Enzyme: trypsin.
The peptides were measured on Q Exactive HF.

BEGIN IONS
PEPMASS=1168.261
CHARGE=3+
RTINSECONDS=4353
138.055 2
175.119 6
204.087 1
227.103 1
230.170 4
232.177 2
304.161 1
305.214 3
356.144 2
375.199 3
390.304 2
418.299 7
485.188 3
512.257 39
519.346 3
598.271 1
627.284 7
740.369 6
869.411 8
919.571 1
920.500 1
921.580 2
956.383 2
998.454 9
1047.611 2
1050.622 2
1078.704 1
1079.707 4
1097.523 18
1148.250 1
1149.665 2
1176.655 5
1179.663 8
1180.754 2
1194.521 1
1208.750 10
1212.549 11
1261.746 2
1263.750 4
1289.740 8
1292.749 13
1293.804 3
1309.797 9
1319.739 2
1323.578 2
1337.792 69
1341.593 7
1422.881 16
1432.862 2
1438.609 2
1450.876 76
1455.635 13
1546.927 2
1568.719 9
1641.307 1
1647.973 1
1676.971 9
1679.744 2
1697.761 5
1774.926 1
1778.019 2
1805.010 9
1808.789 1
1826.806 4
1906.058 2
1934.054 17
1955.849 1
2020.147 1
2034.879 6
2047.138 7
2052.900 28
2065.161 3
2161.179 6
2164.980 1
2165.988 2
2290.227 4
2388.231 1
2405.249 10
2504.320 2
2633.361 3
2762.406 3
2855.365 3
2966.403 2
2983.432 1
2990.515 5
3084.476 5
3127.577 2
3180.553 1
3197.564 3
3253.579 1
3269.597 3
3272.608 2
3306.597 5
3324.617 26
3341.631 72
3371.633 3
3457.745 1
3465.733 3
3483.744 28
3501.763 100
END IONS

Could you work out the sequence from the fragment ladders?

The precursor at m/z 1168.261, charge 3+, has a neutral mass of 3501.761 Da.

y series from the C-terminal end, starting value H2O + H+ (19.018):
y1 175.119: +156.101 = R
y2 304.161: +129.042 = E
y3 375.199: +71.038 = A
y4 512.257: +137.058 = H
y5 627.284: +115.027 = D
y6 740.369: +113.085 = L/I
y7 869.411: +129.042 = E
y8 998.454: +129.043 = E
y9 1097.523: +99.069 = V
y10 1212.549: +115.026 = D
y11 1341.593: +129.044 = E
y12 1455.635: +114.042 = N
y13 1568.719: +113.084 = L/I
y14 1697.761: +129.042 = E
y15 1826.806: +129.045 = E
y16 1955.849: +129.043 = E
y17 2052.900: +97.051 = P
y18 2165.988: +113.088 = L/I
The last y ion falls 1336.78 short of MH+, which corresponds to a gap (residues unknown)

b series, read from the N-terminus, beginning at a proton (1.007):
b1 418.299: +417.292 = L/I with the terminal +304.21
b2 519.346: +101.047 = T
b4 1079.707: +560.361 = a gap that could be K(+304.21) + Q
b5 1208.750: +129.043 = E
b6 1337.792: +129.042 = E
b7 1450.876: +113.084 = L/I
b9 1676.971: +226.095 = a gap that could be E + P

That gives (tmtpro)-LT{560.361}EELPEEELNEDVEELDHAER; these steps do not settle the rest. I and L are not distinguished.

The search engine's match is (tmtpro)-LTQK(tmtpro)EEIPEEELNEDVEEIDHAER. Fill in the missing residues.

- QK(tmtpro): calculated 560.361, observed 560.361
The whole peptide comes to 3501.761 Da, against 3501.761 measured.

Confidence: 0.99
Peak assignments: y1 = 175.119 | internal PE = 227.103 | y2 = 304.161 | cleaved tag = 305.214 | internal PEE = 356.144 | y3 = 375.199 | a1 = 390.304 | b1 = 418.299 | internal PEEE = 485.188 | y4 = 512.257 | b2 = 519.346 | y10-NH3²⁺ = 598.271 | y5 = 627.284 | y6 = 740.369 | y7 = 869.411 | y8 = 998.454 | b4 = 1079.707 | y9 = 1097.523 | a5 = 1180.754 | b5 = 1208.750 | y10 = 1212.549 | a6 = 1309.797 | y11-H2O = 1323.578 | b6 = 1337.792 | y11 = 1341.593 | a7 = 1422.881 | b7-H2O = 1432.862 | y12-NH3 = 1438.609 | b7 = 1450.876 | y12 = 1455.635 | y13 = 1568.719 | b9 = 1676.971 | y14-H2O = 1679.744 | y14 = 1697.761 | y15-H2O = 1808.789 | y15 = 1826.806 | y16 = 1955.849 | y17-H2O = 2034.879 | y17 = 2052.900 | y18 = 2165.988 | b15-H2O = 2388.231 | y22-H2O = 2966.403